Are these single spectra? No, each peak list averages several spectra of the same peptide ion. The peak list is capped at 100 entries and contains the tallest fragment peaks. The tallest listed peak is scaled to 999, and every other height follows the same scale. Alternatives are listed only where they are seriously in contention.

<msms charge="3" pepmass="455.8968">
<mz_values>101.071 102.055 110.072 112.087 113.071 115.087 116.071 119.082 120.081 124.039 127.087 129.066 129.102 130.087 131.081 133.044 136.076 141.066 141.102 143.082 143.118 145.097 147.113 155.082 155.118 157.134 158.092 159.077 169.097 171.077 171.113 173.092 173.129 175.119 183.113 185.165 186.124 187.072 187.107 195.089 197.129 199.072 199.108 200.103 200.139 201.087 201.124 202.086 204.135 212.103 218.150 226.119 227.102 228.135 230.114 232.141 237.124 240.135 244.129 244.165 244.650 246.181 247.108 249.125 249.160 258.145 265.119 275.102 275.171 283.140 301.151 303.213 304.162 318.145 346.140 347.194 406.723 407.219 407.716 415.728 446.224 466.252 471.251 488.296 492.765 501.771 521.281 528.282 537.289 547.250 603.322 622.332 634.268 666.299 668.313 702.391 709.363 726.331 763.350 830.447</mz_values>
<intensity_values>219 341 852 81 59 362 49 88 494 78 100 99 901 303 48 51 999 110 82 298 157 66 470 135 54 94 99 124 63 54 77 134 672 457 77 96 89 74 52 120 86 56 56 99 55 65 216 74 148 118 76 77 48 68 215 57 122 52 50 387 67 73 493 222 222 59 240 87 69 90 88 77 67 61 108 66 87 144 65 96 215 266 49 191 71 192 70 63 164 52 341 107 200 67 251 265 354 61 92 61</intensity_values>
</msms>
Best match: EYAATQVDGQRK, confident, 99%
Elemental formula: C57H92N18O21
Calculated monoisotopic mass: 1364.6684 Da
Bonds covered: 9 of 11
Residues whose order the peaks leave open: E1-Y2, G9-Q10
Identified fragments:
101.071  imm. Q
102.055  a1
112.087  imm. R-NH3
129.102  y1-H2O
130.087  y1-NH3
136.076  imm. Y
147.113  y1
226.119  internal AAT-H2O
244.129  internal AAT
244.650  y4++
265.119  a2
275.102  b2-H2O
283.140  internal ATQ-H2O
301.151  internal ATQ
303.213  y2
346.140  b3-H2O
406.723  y7-H2O++
407.219  y7-NH3++
407.716  y7-NH3++ isotope
415.728  y7++
466.252  y8++
488.296  y4
492.765  y9-H2O++
501.771  y9++
528.282  y10-H2O++
537.289  y10++
603.322  y5
702.391  y6
830.447  y7

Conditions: Derived from Escherichia coli. The data were collected using HCD fragmentation.